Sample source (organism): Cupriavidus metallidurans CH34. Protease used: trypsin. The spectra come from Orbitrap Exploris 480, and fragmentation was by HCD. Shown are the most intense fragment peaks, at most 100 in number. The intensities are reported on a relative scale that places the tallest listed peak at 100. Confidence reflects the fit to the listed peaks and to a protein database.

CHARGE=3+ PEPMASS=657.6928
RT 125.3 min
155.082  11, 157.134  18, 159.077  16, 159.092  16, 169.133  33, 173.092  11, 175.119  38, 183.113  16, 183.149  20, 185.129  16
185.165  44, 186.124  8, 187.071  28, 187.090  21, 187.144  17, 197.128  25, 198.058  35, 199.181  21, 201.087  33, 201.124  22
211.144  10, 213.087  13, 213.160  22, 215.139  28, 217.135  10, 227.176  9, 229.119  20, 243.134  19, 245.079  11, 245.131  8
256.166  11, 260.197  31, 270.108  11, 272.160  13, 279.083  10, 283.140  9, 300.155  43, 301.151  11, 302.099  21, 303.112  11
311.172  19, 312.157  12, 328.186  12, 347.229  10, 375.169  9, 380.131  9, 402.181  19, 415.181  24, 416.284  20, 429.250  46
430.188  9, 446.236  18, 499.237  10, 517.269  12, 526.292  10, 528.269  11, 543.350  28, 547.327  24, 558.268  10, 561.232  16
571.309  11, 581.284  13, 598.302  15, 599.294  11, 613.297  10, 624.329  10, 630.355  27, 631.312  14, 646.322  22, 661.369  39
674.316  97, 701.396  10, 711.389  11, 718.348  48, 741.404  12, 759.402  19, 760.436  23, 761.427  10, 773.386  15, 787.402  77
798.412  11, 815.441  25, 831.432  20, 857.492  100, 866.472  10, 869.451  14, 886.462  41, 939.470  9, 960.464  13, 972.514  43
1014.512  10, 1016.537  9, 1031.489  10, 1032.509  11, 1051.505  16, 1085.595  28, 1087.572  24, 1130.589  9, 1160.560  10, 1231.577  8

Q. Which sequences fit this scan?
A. MKDDAIIVLDPVNMGVIK [secure]

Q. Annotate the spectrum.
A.
| m/z | ion |
|---|---|
| 260.197 | y2 |
| 300.155 | internal-DAI |
| 302.099 | internal-DDA |
| 303.112 | internal-NMG |
| 311.172 | internal-PVN |
| 312.157 | internal-DPV |
| 328.186 | internal-VLD |
| 375.169 | b3 |
| 402.181 | internal-VNMG |
| 415.181 | internal-DDAI |
| 416.284 | y4 |
| 429.250 | y8++ |
| 547.327 | y5 |
| 561.232 | b5 |
| 571.309 | y16+++ |
| 598.302 | internal-PVNMGV |
| 646.322 | a6 |
| 661.369 | y6 |
| 674.316 | b6 |
| 759.402 | a7 |
| 760.436 | y7 |
| 787.402 | b7 |
| 857.492 | y8 |
| 869.451 | b8-NH3 |
| 886.462 | b8 |
| 972.514 | y9 |
| 1085.595 | y10 |